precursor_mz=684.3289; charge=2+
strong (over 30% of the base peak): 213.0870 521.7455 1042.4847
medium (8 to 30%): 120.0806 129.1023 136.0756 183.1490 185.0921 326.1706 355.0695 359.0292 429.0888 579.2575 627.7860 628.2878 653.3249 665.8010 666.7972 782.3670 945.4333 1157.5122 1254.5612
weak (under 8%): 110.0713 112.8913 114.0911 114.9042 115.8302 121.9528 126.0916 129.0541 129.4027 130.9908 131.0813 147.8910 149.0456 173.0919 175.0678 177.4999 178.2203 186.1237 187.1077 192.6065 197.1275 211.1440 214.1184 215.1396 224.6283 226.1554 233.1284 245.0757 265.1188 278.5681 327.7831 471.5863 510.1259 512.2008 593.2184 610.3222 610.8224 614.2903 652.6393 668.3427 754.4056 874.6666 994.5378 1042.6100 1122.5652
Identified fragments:
y5+	653.3249
y6+	782.3670
y7+	945.4333
y8+	1042.4847
y8++	521.7455
y9+	1157.5122
y9++	579.2575
y10+	1254.5612
y10++	627.7860
b2+	211.1440
b3+	326.1706
a2+	183.1490
int PD-CO	185.0921
int PD	213.0870
immonium Y	136.0756
y10++ M+1	628.2878
Peptide candidates: {"LPDPYESERVY": 0.99}
Modified residues: none | Formula: C62H90N14O21 | Mass error: +2.0 ppm | Explained intensity: 57% | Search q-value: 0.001 | Source protein: Histone-lysine N-methyltransferase SETD7 (SETD7, Q8WTS6) | Order taken from the database: S7-Y11

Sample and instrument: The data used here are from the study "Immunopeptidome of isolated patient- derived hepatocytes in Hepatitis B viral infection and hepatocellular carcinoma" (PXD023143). Organism: Homo sapiens. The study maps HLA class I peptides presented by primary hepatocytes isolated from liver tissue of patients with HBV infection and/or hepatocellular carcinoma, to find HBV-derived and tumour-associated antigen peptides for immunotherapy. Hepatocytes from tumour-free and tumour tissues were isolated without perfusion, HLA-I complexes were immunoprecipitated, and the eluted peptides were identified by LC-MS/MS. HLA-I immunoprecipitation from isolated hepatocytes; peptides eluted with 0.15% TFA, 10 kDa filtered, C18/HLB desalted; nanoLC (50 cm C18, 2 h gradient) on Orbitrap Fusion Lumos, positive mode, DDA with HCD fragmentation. Sample conditions: extract: HLA-I bound peptides (immunoprecipitation). The peptides were not produced by a protease digestion step. Fragmentation was carried out by HCD, with Orbitrap Fusion Lumos as the instrument.